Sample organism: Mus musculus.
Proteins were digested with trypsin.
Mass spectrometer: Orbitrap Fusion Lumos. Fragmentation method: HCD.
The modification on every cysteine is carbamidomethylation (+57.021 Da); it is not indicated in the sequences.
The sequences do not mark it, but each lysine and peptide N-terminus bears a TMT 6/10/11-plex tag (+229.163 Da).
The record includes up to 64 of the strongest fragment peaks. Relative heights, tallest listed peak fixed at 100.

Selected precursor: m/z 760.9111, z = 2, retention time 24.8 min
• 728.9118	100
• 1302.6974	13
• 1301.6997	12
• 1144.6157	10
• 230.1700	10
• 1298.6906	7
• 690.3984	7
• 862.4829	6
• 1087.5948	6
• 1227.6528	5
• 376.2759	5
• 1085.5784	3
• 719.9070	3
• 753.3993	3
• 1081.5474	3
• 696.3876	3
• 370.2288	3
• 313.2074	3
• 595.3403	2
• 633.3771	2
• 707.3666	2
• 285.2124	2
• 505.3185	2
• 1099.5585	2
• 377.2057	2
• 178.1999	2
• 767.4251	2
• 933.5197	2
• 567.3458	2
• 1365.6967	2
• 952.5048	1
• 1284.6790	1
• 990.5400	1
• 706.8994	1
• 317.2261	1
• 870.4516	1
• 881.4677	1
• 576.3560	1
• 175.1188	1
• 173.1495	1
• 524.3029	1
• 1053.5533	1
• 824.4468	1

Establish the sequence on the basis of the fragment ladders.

For precursor m/z 760.9111 and charge 2+: neutral mass 1519.808 Da.

The y series is read from the C-terminus and starts from water plus a proton (19.018):
y1 376.2759: +357.2581 = K(+229.16)
y2 505.3185: +129.0426 = E
y3 576.3560: +71.0375 = A
y4 633.3771: +57.0211 = G
y5 690.3984: +57.0213 = G
y7 862.4829: +172.0845 = a gap (could be A + T, in either order)
y8 933.5197: +71.0368 = A
y9 990.5400: +57.0203 = G
y10 1087.5948: +97.0548 = P
y11 1144.6157: +57.0209 = G
Remainder from the last y ion to MH+: 376.20 = M(+15.99) with the terminal +229.16

These singly charged ions give only part of the sequence: M[Oxidation]GPGA{172.0845}GGAEK.

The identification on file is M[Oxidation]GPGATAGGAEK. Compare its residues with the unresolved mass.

172.0845: TA, 172.085 by calculation
Peptide mass: 1519.807 Da (calculated).

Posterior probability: 99%
Marked peaks: cleaved tag at 230.1700 | b2-CH4SO at 370.2288 | y1 at 376.2759 | b1 at 377.2057 | y2 at 505.3185 | b4-CH4SO at 524.3029 | y3 at 576.3560 | b5-CH4SO at 595.3403 | y4 at 633.3771 | y5 at 690.3984 | b6-CH4SO at 696.3876 | parent-CH4SO++ at 728.9118 | b7-CH4SO at 767.4251 | b8-CH4SO at 824.4468 | y7 at 862.4829 | b9-CH4SO at 881.4677 | y8 at 933.5197 | b10-CH4SO at 952.5048 | y9 at 990.5400 | b11-CH4SO at 1081.5474 | y10 at 1087.5948 | y11 at 1144.6157